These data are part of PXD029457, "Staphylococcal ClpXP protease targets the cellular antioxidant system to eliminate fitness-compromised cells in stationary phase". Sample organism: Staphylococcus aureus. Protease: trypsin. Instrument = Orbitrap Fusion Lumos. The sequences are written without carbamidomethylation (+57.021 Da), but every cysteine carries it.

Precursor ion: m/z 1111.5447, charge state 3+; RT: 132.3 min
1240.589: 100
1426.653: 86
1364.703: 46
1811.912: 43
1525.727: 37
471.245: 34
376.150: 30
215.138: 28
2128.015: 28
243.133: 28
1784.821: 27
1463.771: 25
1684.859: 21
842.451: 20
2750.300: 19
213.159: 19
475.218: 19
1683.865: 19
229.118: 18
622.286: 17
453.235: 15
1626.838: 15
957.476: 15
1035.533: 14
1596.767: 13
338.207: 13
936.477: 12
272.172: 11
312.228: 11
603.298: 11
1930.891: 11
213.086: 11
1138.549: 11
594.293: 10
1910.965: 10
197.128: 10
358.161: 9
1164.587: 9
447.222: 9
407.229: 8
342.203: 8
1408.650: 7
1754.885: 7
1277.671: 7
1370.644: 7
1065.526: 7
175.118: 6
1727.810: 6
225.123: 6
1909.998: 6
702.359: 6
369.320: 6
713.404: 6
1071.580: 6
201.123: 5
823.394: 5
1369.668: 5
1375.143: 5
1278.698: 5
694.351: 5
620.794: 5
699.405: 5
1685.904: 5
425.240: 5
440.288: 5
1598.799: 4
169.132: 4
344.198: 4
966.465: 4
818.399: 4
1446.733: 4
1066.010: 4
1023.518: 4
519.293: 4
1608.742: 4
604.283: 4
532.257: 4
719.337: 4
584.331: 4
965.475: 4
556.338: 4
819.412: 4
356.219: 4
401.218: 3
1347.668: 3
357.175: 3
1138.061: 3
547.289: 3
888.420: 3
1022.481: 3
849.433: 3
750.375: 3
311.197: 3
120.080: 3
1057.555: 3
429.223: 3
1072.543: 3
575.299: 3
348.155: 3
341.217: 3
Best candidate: EILDLPDYVFPVFGMAVGEPADDENGAAKPR
Confidence: 99%
PTMs: none; Calculated monoisotopic mass: 3331.6071 Da; Cleavages seen: 18 of 30; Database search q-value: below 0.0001; Protein: NADPH-dependent oxidoreductase (nfrA, Q99WJ6)
Assignments: 120.080 F immonium, 169.132 internal PV-CO, 175.118 y1, 197.128 internal PV, 201.123 internal LD-CO, 213.086 internal PD, 215.138 a2, 225.123 b2-H2O, 229.118 internal LD, 243.133 b2, 272.172 y2, 338.207 b3-H2O, 342.203 internal ILD, 344.198 internal VFP, 356.219 b3, 357.175 internal AVGE, 376.150 internal PDY, 401.218 internal PVFG, 453.235 b4-H2O, 471.245 b4, 475.218 internal PDYV, 532.257 internal PVFGM, 556.338 a5, 584.331 b5, 603.298 internal PVFGMA, 620.794 y12²⁺, 622.286 internal PDYVF, 713.404 y7, 719.337 internal PDYVFP, 842.451 y8, 957.476 y9, 966.465 y19²⁺, 1138.061 y22²⁺, 1240.589 y12, 1375.143 y26²⁺, 1408.650 y14-H2O, 1426.653 y14, 1525.727 y15, 1596.767 y16, 1727.810 y17, 1784.821 y18, 2128.015 y21